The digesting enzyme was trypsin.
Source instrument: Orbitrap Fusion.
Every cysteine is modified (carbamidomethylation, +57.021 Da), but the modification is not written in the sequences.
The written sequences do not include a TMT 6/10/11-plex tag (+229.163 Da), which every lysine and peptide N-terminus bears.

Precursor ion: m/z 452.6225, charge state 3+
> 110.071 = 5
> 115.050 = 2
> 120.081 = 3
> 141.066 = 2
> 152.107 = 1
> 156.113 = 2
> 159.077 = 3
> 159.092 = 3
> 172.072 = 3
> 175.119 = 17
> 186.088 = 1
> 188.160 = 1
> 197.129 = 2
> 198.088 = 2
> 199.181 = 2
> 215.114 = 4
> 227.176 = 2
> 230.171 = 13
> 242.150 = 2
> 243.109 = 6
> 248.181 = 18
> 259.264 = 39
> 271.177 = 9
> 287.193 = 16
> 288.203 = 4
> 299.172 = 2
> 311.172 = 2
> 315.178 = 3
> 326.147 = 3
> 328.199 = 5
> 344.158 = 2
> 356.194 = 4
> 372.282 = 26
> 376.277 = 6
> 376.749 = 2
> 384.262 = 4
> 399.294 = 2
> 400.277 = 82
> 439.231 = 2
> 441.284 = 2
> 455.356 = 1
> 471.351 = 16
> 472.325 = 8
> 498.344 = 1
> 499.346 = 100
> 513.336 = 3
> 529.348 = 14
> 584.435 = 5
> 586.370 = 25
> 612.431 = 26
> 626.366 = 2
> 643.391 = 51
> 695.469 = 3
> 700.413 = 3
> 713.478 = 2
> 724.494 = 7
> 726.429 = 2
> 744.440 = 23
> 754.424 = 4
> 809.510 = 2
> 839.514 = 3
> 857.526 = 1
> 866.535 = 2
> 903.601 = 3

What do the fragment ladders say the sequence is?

The precursor's neutral mass is 1354.846 Da, given m/z 452.6225 and charge 3+.

y series, C-terminal end first, starting from the mass of water plus a proton (19.018):
y1 175.119: +156.101 = R
y2 288.203: +113.084 = L/I
y4 472.325: +184.122 = possibly A + L/I (order not shown)
y5 529.348: +57.023 = G
y6 586.370: +57.022 = G
y7 643.391: +57.021 = G
y8 744.440: +101.049 = T
y9 857.526: +113.086 = L/I
From the final y ion to the whole peptide (MH+): 498.33 = an open gap

Reading the b ions from the N-terminus, with a proton (1.007) as the start:
b1 287.193: +286.186 = G with the terminal +229.16
b2 400.277: +113.084 = L/I
b3 499.346: +99.069 = V
b4 612.431: +113.085 = L/I
b5 713.478: +101.047 = T

Sequence with mass gaps: GLVLTGGG(184.122 Da)LR. I and L are not distinguished.

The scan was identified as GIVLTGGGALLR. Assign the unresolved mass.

AL accounts for the 184.122 gap (calc. 184.121).
The peptide's calculated mass is 1354.850 Da.

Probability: 0.99
Annotation: int(GG) (115.050); int(TG-H2O) (141.066); int(TG) (159.077); int(GGG) (172.072); y1 (175.119); int(GGA) (186.088); int(LL-CO) (199.181); int(LL) (227.176); cleaved tag (230.171); int(GAL) (242.150); int(GGGA) (243.109); y2-NH3 (271.177); b1 (287.193); y2 (288.203); int(GGAL) (299.172); a2 (372.282); y3-NH3 (384.262); b2 (400.277); a3 (471.351); y4 (472.325); b3 (499.346); y5 (529.348); a4 (584.435); y6 (586.370); b4 (612.431); y7-NH3 (626.366); y7 (643.391); b5-H2O (695.469); b5 (713.478); y8-H2O (726.429); y8 (744.440); b7-H2O (809.510); y9-H2O (839.514); y9 (857.526); b8-H2O (866.535)